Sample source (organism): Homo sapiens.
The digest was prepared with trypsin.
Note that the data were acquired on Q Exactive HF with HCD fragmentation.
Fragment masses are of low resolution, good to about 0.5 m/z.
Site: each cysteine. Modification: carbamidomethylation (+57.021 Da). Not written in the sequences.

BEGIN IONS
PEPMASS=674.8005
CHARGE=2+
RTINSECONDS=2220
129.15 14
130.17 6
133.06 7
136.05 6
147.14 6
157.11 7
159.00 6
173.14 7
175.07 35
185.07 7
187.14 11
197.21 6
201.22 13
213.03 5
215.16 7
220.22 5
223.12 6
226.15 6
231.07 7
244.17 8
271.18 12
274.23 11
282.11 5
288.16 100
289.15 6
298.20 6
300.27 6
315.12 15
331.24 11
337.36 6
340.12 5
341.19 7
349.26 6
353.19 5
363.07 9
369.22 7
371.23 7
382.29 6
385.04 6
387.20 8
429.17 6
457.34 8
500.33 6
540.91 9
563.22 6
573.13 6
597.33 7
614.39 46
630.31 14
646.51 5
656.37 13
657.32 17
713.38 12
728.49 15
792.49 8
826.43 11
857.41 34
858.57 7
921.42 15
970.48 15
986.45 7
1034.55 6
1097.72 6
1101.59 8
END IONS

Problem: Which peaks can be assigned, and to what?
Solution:
  175.07 y1
  274.23 y2
  614.39 y5
  713.38 y6
  826.43 y7
  986.45 y8
  1101.59 y9
  363.07 b3
  157.11 y1-H2O
  597.33 y5-NH3
  231.07 b2-NH3
  133.06 a1

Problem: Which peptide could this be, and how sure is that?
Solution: CSDCLVPNEVR
How sure: 99%
Runners-up: -

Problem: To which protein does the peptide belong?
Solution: Zinc finger FYVE domain-containing protein 9 (ZFYVE9, O95405), residues 358 to 368.